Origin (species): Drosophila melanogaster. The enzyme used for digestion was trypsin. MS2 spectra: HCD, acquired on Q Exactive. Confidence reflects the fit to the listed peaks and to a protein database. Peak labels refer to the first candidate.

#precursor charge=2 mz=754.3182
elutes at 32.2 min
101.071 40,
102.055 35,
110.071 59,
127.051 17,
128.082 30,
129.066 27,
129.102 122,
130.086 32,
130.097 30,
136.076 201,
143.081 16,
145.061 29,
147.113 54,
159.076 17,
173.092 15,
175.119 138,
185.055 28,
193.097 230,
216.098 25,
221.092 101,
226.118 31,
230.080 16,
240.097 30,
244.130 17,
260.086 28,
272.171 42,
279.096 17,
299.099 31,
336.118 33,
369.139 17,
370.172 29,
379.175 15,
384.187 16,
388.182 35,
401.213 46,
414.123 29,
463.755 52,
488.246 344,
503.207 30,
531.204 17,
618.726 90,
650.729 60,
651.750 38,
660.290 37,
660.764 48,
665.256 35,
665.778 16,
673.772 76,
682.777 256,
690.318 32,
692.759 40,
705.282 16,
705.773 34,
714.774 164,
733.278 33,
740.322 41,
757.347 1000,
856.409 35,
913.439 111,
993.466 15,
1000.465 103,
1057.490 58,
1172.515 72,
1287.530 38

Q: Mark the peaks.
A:
mz,ion
175.119,y1
401.213,y3
488.246,y4
660.290,y6
757.347,y7
379.175,y7²⁺
856.409,y8
913.439,y9
1000.465,y10
1057.490,y11
1172.515,y12
1287.530,y13
221.092,b2
336.118,b3
384.187,y3-NH3
740.322,y7-NH3
370.172,y7-H2O²⁺
733.278,b8-H2O
193.097,a2
127.051,int(GS-H2O)
145.061,int(GS)
226.118,int(SGV-H2O)
244.130,int(SGV)
260.086,int(N[+0.9840]GS)
279.096,int(YD)
102.055,E immonium
136.076,Y immonium

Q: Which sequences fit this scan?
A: GYDN[+0.9840]GSGVPGDSPER
P(correct): 0.99

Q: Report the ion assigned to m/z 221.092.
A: m/z 221.092 = b2; the first 2 residues (GY), charge 1+.

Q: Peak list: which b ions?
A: b2 and b3.

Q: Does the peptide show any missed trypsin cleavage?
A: No missed cleavages.